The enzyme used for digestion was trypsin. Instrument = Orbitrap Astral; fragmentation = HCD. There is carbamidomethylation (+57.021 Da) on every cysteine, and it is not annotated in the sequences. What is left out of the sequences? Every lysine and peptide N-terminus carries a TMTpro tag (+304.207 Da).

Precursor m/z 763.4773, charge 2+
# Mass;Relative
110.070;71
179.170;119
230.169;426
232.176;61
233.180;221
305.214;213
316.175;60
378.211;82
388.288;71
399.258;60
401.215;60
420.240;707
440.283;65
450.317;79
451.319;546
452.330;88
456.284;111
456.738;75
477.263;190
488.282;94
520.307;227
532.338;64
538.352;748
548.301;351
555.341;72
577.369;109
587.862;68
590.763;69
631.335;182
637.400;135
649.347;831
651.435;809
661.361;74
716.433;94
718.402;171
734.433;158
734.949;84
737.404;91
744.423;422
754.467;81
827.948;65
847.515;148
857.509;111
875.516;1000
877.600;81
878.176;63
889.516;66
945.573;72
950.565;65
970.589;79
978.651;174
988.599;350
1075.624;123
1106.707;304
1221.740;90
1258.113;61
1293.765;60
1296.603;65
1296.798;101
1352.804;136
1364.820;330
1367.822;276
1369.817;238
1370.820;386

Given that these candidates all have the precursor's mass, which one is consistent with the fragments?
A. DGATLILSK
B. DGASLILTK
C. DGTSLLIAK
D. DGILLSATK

DGATLILSK, labeled A.

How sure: confident, 99%
Peak annotations:
305.214  cleaved tag
399.258  ATLI internal
420.240  b1
451.319  y1
477.263  b2
520.307  a3
538.352  y2
548.301  b3
631.335  b4-H2O
649.347  b4
651.435  y3
744.423  b5-H2O
754.467  p-H2O^2
847.515  a6
857.509  b6-H2O
875.516  b6
877.600  y5
970.589  b7-H2O
978.651  y6
988.599  b7
1075.624  b8
1106.707  y8